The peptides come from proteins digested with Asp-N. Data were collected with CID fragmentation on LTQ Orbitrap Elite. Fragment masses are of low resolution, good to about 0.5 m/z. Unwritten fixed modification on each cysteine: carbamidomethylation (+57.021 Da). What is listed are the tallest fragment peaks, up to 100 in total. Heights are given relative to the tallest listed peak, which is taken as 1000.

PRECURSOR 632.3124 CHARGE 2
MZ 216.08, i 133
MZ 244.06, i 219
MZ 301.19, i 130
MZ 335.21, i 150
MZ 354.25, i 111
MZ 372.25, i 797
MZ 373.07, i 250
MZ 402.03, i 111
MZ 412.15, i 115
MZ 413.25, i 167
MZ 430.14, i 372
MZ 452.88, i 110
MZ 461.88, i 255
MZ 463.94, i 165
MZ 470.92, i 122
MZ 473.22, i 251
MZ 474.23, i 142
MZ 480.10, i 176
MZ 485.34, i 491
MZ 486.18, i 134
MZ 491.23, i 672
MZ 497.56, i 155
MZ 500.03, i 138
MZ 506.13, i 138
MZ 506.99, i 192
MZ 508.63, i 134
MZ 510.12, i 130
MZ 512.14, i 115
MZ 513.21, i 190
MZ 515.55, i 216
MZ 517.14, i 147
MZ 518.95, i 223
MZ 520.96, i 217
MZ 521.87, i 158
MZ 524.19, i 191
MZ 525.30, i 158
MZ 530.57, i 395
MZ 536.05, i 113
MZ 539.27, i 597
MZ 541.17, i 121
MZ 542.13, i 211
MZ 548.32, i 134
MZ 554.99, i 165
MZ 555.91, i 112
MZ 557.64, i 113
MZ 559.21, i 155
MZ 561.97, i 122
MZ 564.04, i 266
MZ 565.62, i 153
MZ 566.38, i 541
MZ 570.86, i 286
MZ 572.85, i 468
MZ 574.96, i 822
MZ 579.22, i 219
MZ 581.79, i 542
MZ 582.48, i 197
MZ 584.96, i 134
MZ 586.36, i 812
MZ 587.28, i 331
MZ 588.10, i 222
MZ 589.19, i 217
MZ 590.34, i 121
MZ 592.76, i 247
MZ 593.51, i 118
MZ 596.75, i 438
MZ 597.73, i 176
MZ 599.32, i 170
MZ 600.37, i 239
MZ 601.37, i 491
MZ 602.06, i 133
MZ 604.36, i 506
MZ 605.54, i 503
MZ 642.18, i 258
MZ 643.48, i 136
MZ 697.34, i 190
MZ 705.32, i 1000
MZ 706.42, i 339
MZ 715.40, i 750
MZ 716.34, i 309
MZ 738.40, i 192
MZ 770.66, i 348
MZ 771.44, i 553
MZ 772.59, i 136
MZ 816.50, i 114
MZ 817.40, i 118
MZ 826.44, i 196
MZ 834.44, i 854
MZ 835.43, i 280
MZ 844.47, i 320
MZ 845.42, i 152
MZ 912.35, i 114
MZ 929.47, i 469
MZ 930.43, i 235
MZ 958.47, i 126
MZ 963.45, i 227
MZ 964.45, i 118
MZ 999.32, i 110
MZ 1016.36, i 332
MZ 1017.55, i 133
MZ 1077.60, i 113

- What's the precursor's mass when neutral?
  1262.610 Da, obtained as 2 × (m/z − 1.00728).

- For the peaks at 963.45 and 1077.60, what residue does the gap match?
  It works out to 114.15, which fits asparagine (N) (residue mass 114.04).

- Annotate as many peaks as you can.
  335.21: y3 +SKT
491.23: y4 +R
604.36: y5 +I
705.32: y6 +T
834.44: y7 +E
963.45: y8 +E
1077.60: y9 +N
539.27: y9^2
574.96: y10^2 +A
301.19: b3 +DAN
430.14: b4 +E
559.21: b5 +E
929.47: b8 +TIR
1016.36: b9 +S
572.85: b10^2 +K
817.40: y7-17
412.15: b4-18
541.17: b5-18
542.13: b5-17
642.18: b6-18
912.35: b8-17
473.22: y4-18 or y8-18^2
706.42: y6 iso1
835.43: y7 iso1
930.43: b8 iso1
964.45: y8 iso1
1017.55: b9 iso1

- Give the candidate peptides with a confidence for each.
  DANEETIRSKT (0.99)

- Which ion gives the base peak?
  The annotation at m/z 705.32 is y6, which stands for the last 6 residues (TIRSKT), charge 1+.

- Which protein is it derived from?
  Putative aryl-alcohol dehydrogenase C977.14c (SPAC977.14c, Q9P7U2), residues 253 to 263; number of other genes with the same peptide: 1.

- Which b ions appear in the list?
  b3, b4, b5, b8, b9 and b10.